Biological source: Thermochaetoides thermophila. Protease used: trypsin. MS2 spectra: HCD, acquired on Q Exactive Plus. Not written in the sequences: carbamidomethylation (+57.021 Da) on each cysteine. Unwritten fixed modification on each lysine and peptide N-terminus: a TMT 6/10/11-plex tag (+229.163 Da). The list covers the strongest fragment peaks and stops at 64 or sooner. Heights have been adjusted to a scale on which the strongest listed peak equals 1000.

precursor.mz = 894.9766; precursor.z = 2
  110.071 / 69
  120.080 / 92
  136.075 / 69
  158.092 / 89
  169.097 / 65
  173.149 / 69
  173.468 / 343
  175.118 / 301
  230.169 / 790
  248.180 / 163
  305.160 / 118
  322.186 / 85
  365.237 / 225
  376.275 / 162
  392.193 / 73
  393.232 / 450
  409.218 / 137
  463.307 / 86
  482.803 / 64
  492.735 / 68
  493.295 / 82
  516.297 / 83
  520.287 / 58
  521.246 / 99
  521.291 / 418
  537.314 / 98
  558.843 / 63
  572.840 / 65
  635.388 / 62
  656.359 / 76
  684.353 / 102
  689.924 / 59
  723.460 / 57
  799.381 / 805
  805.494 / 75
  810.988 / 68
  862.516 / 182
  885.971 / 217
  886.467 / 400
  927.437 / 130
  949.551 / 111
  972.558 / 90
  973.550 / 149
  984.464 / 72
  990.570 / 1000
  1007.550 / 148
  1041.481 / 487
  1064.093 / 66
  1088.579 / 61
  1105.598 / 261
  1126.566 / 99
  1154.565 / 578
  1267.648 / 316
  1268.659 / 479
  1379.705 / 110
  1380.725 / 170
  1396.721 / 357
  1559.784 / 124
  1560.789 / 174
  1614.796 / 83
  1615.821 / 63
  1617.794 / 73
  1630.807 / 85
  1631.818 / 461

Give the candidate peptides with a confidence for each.
YQYDQGGLLLSFR (0.99)

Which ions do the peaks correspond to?
175.12 [y1+], 322.19 [y2+], 409.22 [y3+], 635.39 [y5+], 805.49 [y7+], 862.52 [y8+], 990.57 [y9+], 1105.60 [y10+], 1268.66 [y11+], 1396.72 [y12+], 393.23 [b1+], 521.29 [b2+], 684.35 [b3+], 799.38 [b4+], 927.44 [b5+], 984.46 [b6+], 1041.48 [b7+], 1154.57 [b8+], 1267.65 [b9+], 1380.73 [b10+], 158.09 [y1-NH3+], 305.16 [y2-NH3+], 392.19 [y3-NH3+], 972.56 [y9-H2O+], 973.55 [y9-NH3+], 1088.58 [y10-NH3+], 365.24 [a1+], 493.30 [a2+], 656.36 [a3+], 1126.57 [a8+], 885.97 [p-H2O++], 886.47 [p-NH3++], 120.08 [imm. F], 136.08 [imm. Y], 230.17 [intact tag]